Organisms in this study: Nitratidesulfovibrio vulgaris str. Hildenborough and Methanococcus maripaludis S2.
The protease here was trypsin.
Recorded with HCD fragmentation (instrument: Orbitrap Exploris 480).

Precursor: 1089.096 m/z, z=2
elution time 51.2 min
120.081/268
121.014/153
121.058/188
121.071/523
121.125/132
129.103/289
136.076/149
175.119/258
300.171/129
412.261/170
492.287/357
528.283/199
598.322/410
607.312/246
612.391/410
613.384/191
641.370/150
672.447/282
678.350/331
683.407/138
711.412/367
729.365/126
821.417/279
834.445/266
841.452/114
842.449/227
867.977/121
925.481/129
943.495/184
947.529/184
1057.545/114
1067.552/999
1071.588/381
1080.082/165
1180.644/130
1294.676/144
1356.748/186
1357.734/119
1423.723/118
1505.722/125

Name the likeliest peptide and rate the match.
LWLDILENLPEGGDPVAAVR
Estimated confidence: 0.99

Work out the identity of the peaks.
175.119 is y1; 300.171 is b2; 528.283 is b4; 612.391 is y6; 641.370 is b5; 841.452 is y9; 1067.552 is y11; 1080.082 is p-18^2; 1180.644 is y12; 1294.676 is y13; 1423.723 is y14